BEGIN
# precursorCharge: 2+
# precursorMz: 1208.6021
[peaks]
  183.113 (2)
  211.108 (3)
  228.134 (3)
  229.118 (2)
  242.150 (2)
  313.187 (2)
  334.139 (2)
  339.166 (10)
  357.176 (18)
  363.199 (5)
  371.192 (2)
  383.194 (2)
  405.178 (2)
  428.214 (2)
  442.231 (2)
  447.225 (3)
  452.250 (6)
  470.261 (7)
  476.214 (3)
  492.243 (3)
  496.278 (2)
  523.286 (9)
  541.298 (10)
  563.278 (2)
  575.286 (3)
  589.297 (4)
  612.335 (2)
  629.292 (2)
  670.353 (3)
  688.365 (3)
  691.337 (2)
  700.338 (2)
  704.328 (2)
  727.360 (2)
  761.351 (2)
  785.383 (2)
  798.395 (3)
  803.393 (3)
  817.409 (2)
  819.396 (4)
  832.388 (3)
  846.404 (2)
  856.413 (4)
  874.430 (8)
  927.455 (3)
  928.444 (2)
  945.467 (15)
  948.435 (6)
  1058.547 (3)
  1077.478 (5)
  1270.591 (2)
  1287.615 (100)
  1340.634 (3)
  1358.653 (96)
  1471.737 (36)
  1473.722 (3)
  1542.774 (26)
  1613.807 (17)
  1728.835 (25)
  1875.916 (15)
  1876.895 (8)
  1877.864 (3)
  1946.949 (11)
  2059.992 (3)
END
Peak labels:
363.199 → y3
492.243 → y4
563.278 → y5
691.337 → y6
819.396 → y7
948.435 → y8
1077.478 → y9
1287.615 → y11
1358.653 → y12
1471.737 → y13
1542.774 → y14
1613.807 → y15
1728.835 → y16
1875.916 → y17
1946.949 → y18
229.118 → b2
357.176 → b3
470.261 → b4
541.298 → b5
688.365 → b6
803.393 → b7
874.430 → b8
945.467 → b9
1058.547 → b10
1270.591 → y11-NH3
1340.634 → y12-H2O
727.360 → y13-H2O 2+
798.395 → y15-H2O 2+
211.108 → b2-H2O
339.166 → b3-H2O
452.250 → b4-H2O
523.286 → b5-H2O
670.353 → b6-H2O
785.383 → b7-H2O
856.413 → b8-H2O
927.455 → b9-H2O
928.444 → b9-NH3
228.134 → internal VQ
242.150 → internal QI
313.187 → internal QIA
334.139 → internal AFD
371.192 → internal DAAI
405.178 → internal AFDA
447.225 → internal IAFD
Possible peptides: {"EVQIAFDAAIAPLEEQQAESTR": 0.99}
Mods: none
Error: -0.9 ppm
Intensity explained: 90%
From protein: GB1/RHD3-type G domain-containing protein (SEY1, A0A8S8ZF01)
Location: 334-355
Protein's organism: Sordaria macrospora
Order not fixed by the main ion series: E1-V2, P12-L13, S20-R22

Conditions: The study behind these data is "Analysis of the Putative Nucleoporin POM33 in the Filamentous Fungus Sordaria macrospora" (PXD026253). Taxonomy: Sordaria macrospora. Recorded for this sample: material: mycelium; medium: biomalt maize medium (BMM), liquid; time: 3 days growth; extract: anti-TagRFP-T pulldown, in-gel tryptic digest. Cleavage enzyme: trypsin. Which instrument? Q Exactive HF. Where isotope peaks gave a fragment's charge, it was converted to its singly charged m/z.